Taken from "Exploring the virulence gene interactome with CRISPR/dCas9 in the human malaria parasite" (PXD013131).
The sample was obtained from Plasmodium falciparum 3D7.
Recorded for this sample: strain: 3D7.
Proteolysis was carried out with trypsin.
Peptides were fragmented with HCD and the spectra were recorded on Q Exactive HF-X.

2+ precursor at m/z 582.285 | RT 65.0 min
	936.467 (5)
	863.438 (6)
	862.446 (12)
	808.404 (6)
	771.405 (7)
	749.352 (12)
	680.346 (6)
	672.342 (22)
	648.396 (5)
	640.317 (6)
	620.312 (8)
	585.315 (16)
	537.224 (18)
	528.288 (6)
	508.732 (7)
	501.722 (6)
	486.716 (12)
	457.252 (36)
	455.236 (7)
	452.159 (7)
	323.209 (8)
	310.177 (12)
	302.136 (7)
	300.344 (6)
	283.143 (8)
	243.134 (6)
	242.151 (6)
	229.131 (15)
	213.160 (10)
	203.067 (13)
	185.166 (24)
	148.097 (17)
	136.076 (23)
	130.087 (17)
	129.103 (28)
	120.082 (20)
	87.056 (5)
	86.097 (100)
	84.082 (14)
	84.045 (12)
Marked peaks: 310.177 y2, 457.252 y3, 620.312 y4, 749.352 y5, 862.446 y6, 203.067 b2, 302.136 b3, 129.103 y1-H2O, 130.087 y1-NH3, 185.166 internal VI-CO, 213.160 internal VI, 243.134 internal IE, 84.045 imm(E-H2O), 84.082 imm(K-NH3), 86.097 imm(L/I), 120.082 imm(F), 136.076 imm(Y)
Potential peptides: {"SDVIEYFYK": 0.99}
Molecular formula: C56H78N10O17; Species: Plasmodium falciparum; Measured neutral mass: 1162.555 Da; Residues whose order the peaks leave open: S1-D2, Y8-K9